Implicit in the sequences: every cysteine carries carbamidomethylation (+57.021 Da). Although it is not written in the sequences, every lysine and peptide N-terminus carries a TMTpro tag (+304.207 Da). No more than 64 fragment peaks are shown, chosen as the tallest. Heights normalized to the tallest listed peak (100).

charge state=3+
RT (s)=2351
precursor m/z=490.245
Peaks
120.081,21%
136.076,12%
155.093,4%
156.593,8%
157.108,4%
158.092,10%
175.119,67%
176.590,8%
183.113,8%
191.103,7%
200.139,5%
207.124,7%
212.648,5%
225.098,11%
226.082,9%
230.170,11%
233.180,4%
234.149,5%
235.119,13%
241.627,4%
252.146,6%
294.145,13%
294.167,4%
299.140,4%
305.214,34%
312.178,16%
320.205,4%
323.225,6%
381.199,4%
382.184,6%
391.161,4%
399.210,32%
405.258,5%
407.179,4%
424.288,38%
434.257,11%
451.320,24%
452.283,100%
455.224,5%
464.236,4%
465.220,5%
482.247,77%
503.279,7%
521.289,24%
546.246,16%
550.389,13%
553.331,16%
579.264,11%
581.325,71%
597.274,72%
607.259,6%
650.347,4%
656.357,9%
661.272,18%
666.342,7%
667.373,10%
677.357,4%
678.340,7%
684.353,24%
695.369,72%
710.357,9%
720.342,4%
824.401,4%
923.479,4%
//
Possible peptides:
- FENLDM(ox)SHR: 99%
Chemical formula: C56[13C]7H98N16[15N]2O20S | Calculated mass: 1467.7101 Da | Intensity explained: 71% | Taxon: Mus musculus | Measured neutral mass: 1467.713 Da
Interpreted peaks: b1 452.28, y4-CH4SO 482.25, b3 695.37, y5-CH4SO 597.27, b2 581.33, y1 175.12, a1 424.29, cleaved tag 305.21, y3 399.21, immonium F 120.08, y5 661.27, y2 312.18, y4 546.25, a2 553.33, internal SH 225.10, a3 667.37, y1-NH3 158.09, y6-CH4SO 710.36, y2++ 156.59, b3-NH3 678.34, y3-H2O++ 191.10, y3-NH3 382.18, y7-CH4SO 824.40, b5 923.48, y3-H2O 381.20, b3-H2O 677.36, y1-H2O 157.11, y2-H2O 294.17

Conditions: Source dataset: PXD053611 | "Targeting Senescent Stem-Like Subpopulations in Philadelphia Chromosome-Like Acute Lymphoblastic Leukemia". The analysed material came from Mus musculus. The study looks for mechanisms of therapeutic escape in CRLF2-rearranged Ph-like acute lymphoblastic leukemia patient-derived xenografts treated in vivo with the JAK inhibitor ruxolitinib. Leukemia cells harvested at five treatment timepoints from two xenograft models were combined in one TMT16 phosphoproteomics pool. The pool was fractionated, and each run is one fraction. Recorded for this sample: run type: fraction series; material: leukemia cells from xenograft; health: CRLF2-rearranged Ph-like B-cell acute lymphoblastic leukemia; treatment: ruxolitinib in vivo; extract: TiO2 phosphopeptide enrichment; mixed channels: ruxolitinib 0, 3, 7, 28, 56 days in two xenograft models; fraction: 15. Digested with trypsin. The instrument was Q Exactive HF, and the fragmentation method was HCD.